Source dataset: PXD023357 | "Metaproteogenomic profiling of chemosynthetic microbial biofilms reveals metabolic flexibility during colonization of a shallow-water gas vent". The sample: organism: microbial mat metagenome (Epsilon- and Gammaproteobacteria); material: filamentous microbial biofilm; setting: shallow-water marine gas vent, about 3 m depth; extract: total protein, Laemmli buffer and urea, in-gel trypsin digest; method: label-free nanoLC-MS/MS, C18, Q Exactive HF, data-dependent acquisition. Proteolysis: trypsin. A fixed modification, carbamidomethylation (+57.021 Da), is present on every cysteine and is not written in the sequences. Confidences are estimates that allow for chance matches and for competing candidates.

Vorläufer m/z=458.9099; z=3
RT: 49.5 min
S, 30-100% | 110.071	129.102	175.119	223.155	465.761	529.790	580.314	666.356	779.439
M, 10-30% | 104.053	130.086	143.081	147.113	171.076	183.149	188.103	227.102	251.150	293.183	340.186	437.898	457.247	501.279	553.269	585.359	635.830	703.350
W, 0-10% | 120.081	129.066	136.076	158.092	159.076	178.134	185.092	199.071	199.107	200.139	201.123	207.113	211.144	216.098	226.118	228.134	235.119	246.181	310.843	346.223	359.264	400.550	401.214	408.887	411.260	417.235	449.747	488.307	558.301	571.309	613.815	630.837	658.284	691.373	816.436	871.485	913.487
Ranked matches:
  NTTGAPIYRPER, 99%
Molecular formula: C59H95N19O19 | Calculated mass: 1373.7052 Da | Mass error: +2.0 ppm | Share of listed intensity explained: 47% | Bonds covered: 8 of 11 | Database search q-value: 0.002
Assigned peaks:
129.066 int GA
136.076 imm(Y)
158.092 y1-NH3
159.076 int TG
175.119 y1
183.149 int PI-CO
188.103 a2
199.071 b2-NH3
199.107 int PE-CO
211.144 int PI
216.098 b2
226.118 int GAP
227.102 int PE
401.214 y3
417.235 y6 2+
457.247 y7-NH3 2+
465.761 y7 2+
501.279 y8 2+
529.790 y9 2+
571.309 y10-H2O 2+
580.314 y10 2+
630.837 y11 2+
703.350 y5-NH3
816.436 y6-NH3
913.487 y7-NH3